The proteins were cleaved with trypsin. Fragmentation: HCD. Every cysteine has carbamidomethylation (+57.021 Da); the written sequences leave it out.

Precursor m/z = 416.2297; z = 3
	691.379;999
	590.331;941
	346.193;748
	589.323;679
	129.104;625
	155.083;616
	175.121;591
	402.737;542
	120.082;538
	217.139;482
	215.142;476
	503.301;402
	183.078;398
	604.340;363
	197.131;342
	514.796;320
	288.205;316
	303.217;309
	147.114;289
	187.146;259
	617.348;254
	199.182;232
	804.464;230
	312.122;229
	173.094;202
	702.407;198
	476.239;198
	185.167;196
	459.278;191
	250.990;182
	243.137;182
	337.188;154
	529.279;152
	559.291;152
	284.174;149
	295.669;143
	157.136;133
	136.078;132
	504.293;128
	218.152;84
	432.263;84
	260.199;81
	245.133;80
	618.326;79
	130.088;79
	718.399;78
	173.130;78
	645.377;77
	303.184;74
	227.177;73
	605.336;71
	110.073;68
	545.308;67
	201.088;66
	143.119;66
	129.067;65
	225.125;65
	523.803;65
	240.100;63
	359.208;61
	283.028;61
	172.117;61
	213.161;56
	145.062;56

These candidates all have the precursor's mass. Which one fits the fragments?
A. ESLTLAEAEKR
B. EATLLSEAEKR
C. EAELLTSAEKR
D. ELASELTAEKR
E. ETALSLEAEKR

C, which is EAELLTSAEKR. Matched b and y ions per candidate: 4 for A, 6 for B, 13 for C, 6 for D and 4 for E.

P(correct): 99%
Peaks accounted for:
mz,ion
175.121,y(1)
303.217,y(2)
432.263,y(3)
503.301,y(4)
590.331,y(5)
295.669,y(5)^2
691.379,y(6)
346.193,y(6)^2
804.464,y(7)
402.737,y(7)^2
459.278,y(8)^2
523.803,y(9)^2
201.088,b(2)
337.188,y(6)-18^2
514.796,y(9)-18^2
183.078,b(2)-18
312.122,b(3)-18
173.094,a(2)
187.146,internal LT-28
197.131,internal LT-18
199.182,internal LL-28
215.142,internal LT
225.125,internal EL-18
227.177,internal LL
243.137,internal EL